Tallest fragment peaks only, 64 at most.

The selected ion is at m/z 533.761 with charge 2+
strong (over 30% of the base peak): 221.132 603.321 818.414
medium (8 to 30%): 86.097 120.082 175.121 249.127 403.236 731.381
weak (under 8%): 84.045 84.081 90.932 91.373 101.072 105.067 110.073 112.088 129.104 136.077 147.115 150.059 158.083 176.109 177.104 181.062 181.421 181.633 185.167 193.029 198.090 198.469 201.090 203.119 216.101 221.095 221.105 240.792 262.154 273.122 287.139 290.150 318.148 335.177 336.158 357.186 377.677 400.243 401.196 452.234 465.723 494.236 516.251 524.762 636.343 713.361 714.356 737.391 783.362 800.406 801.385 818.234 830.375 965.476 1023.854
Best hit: TFSQAEIDR
How sure: 0.99
Other candidates: none
Mods: none; Molecular formula: C45H71N13O17; Explained intensity: 80%; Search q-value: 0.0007; Measured neutral mass: 1065.507 Da; Residues whose order the peaks leave open: A5-E6
Annotated peaks:
175.121	y1
290.150	y2
403.236	y3
603.321	y5
731.381	y6
818.414	y7
965.476	y8
249.127	b2
336.158	b3
273.122	y2-17
713.361	y6-18
714.356	y6-17
357.186	y6-18^2
800.406	y7-18
801.385	y7-17
401.196	y7-17^2
318.148	b3-18
221.132	a2
524.762	parent-18^2
198.090	SQ-18 internal
201.090	AE internal
216.101	SQ internal
287.139	SQA internal
84.045	E-18 immonium
86.097	L/I immonium
101.072	Q immonium
112.088	R-17 immonium
120.082	F immonium

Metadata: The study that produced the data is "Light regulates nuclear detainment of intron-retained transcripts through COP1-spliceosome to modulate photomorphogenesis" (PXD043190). The sample comes from Arabidopsis thaliana. The sample: genotype: DCS3 overexpression (HA tag); treatment: immunoprecipitation bait DCS3 (HA tag). The sample was digested using trypsin. Acquisition details: instrument Orbitrap Fusion, fragmentation HCD.